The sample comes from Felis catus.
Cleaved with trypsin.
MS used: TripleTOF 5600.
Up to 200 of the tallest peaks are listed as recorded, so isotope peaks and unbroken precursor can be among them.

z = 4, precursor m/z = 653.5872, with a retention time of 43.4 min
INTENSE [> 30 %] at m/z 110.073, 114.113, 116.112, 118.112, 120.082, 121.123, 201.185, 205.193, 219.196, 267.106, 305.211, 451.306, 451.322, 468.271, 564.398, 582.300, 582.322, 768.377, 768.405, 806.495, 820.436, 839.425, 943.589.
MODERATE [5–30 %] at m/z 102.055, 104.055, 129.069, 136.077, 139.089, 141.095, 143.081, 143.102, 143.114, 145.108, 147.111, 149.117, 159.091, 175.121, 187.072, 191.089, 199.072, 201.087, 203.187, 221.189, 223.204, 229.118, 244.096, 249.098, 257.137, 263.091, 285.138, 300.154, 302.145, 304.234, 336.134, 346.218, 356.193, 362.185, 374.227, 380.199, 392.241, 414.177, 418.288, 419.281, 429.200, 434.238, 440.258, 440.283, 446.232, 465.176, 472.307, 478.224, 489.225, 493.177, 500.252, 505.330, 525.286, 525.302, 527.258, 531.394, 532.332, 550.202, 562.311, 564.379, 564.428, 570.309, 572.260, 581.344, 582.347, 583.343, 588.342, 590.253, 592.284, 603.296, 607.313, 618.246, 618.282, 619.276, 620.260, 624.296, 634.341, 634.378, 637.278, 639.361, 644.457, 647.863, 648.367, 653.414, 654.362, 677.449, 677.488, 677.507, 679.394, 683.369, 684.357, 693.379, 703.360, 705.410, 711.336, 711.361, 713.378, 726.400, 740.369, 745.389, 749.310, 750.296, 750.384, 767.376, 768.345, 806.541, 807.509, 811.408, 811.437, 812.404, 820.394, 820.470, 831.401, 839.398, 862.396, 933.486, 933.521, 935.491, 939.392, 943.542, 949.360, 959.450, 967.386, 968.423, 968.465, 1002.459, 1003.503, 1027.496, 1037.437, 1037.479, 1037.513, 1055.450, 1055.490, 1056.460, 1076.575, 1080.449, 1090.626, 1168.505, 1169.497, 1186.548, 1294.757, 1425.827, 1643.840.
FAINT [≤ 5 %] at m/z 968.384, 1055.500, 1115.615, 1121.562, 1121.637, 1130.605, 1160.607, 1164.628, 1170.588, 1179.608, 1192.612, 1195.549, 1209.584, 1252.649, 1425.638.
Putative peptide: [iTRAQ8plex]-YGGEGAESMMGFFHELLK[iTRAQ8plex] (prob. 90%)
Modified residues: an iTRAQ 8-plex tag on the N-terminus and an iTRAQ 8-plex tag on K18
Chemical formula: C104[13C]14H179N27[15N]2O33S2
Precursor mass error: +4.8 ppm
From protein: 2-oxoadipate dehydrogenase complex component E1 (DHTKD1, A0ABI7Y358)
Residues: 191-208
Neutral mass: 2610.320 Da
Order not shown by the fragments: G11-F13
Ion assignments: 451.32 y1+; 564.40 y2+; 677.49 y3+; 806.54 y4+; 943.59 y5+; 472.31 y5++; 1294.76 y8+; 1643.84 y11+; 468.27 b1+; 525.30 b2+; 582.32 b3+; 711.36 b4+; 768.38 b5+; 839.43 b6+; 968.47 b7+; 1055.49 b8+; 1186.55 b9+; 639.36 y8-NH3++; 750.38 b5-H2O+; 1037.48 b8-H2O+; 1168.51 b9-H2O+; 440.28 a1+; 683.37 a4+; 1027.50 a8+; 414.18 FHE internal; 489.23 GFFH internal; 527.26 FHEL internal; 102.06 immonium E; 104.06 immonium M; 110.07 immonium H; 136.08 immonium Y; 305.21 tag ion; 114.11 reporter ion; 116.11 reporter ion; 118.11 reporter ion